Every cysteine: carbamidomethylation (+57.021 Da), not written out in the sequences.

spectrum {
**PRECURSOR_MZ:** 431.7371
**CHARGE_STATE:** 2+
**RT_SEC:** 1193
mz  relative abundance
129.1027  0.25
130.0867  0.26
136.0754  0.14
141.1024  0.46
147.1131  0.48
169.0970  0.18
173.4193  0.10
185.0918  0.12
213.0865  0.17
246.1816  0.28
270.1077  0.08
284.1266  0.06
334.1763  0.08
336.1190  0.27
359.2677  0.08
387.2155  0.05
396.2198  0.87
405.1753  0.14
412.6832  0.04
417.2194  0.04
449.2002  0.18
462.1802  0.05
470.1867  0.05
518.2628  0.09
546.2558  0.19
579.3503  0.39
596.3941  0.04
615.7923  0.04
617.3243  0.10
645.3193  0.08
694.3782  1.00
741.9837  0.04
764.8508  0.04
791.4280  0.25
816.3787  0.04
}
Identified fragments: y1 +K at 147.1131; y2 +V at 246.1816; y3 +I at 359.2677; y5 +GY at 579.3503; y6 +D at 694.3782; y7 +P at 791.4280; y7^2 at 396.2198; b2 +AP at 169.0970; b3 +D at 284.1266; y1-H2O at 129.1027; y1-NH3 at 130.0867; y7-H2O^2 at 387.2155; a2 at 141.1024; internal PD-CO at 185.0918; internal PD at 213.0865; internal PDG at 270.1077; internal GYI at 334.1763; internal DGY at 336.1190; internal PDGYI at 546.2558; Y immonium at 136.0754
Candidates, best first: {"APDGYIVK": "99%"}
Modifications: none | Molecular formula: C40H63N9O12 | Monoisotopic mass: 861.4596 Da | Mass error: +0.0 ppm | Cleavages seen: 6 of 7 | Species: Homo sapiens

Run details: Organism: Homo sapiens. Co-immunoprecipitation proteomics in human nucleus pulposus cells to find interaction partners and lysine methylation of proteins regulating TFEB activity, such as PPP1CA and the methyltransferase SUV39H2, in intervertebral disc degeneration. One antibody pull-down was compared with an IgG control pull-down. Experimental condition: material: nucleus pulposus cells; treatment: control IgG pull-down; extract: co-immunoprecipitate, SDS-PAGE in-gel digest. Digestion protease: trypsin. Measured on Q Exactive (HCD).